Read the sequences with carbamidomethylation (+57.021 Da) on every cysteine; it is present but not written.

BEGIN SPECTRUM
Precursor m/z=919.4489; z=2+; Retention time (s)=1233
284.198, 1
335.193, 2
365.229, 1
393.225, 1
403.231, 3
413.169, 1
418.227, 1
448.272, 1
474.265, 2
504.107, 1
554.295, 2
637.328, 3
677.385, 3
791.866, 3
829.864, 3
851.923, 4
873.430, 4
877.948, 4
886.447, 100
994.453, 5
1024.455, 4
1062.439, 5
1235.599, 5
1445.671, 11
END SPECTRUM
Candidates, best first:
1) GVVHCTGGYMVGTALTSK: fairly confident
Monoisotopic mass: 1836.8862 Da
Precursor error: -1.6 ppm
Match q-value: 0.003
From protein: Acetyl-coenzyme A synthetase (PPAR00522_LOCUS11893, A0A6U0VSC6)
Protein positions: 293-310
Stretches of unproven order: G1-V3, C5-M10, G12-A14, T16-K18
Fragment assignments:
* 335.193 = y3
* 365.229 = a4
* 393.225 = b4
* 448.272 = y4
* 677.385 = y7
* 791.866 = y15 2+
* 1062.439 = b10
* 1445.671 = y14

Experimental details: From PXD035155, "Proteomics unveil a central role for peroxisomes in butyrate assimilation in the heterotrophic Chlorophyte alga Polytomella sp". Organism(s): Polytomella sp. SAG 198.80. Recorded for this sample: strain: SAG 198.80; material: cells; medium: HBP medium with butyrate (1 gC/L); time: exponential growth phase. The protease used was trypsin. Instrument used: Q Exactive HF.